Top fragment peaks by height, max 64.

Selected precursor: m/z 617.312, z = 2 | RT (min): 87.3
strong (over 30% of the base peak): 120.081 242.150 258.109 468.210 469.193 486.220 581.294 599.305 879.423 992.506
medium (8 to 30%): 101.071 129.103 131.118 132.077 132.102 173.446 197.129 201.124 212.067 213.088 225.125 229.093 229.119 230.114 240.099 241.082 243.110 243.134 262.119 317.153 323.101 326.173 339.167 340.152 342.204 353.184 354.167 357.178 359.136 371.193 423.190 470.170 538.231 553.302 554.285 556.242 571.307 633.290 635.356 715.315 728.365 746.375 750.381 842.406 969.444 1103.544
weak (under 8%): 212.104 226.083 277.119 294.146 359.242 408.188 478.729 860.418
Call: QEIDIFNNQL
Match confidence: confident
Formula: C54H84N14O19; Theoretical neutral mass: 1232.6037 Da; Residues whose order the peaks leave open: Q1-E2, N8-Q9
Peak identities: 132.102 is y1, 258.109 is b2, 371.193 is b3, 486.220 is b4, 599.305 is b5, 746.375 is b6, 860.418 is b7, 242.150 is y2-H2O, 243.134 is y2-NH3, 357.178 is y3-NH3, 240.099 is b2-H2O, 241.082 is b2-NH3, 353.184 is b3-H2O, 354.167 is b3-NH3, 468.210 is b4-H2O, 469.193 is b4-NH3, 581.294 is b5-H2O, 728.365 is b6-H2O, 842.406 is b7-H2O, 101.071 is a1, 230.114 is a2, 571.307 is a5, 201.124 is int ID-CO, 229.093 is int NN, 229.119 is int ID, 243.110 is int NQ, 262.119 is int FN, 342.204 is int IDI, 120.081 is immonium F

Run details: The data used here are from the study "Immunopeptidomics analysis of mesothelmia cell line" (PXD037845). The sample was taken from Homo sapiens. HLA class I immunopeptidome of a patient-derived epithelioid mesothelioma cell line, explored to find candidate tumor antigens (cancer testis antigens, endogenous retrovirus-derived and modified peptides) for vaccines. HLA-I peptides were immunoprecipitated from one cell line and fractionated into 10 pooled RP-HPLC fractions, each analysed by LC-MS/MS. Measurement was carried out with no protease digestion. Measurements were performed with Orbitrap Fusion as the instrument.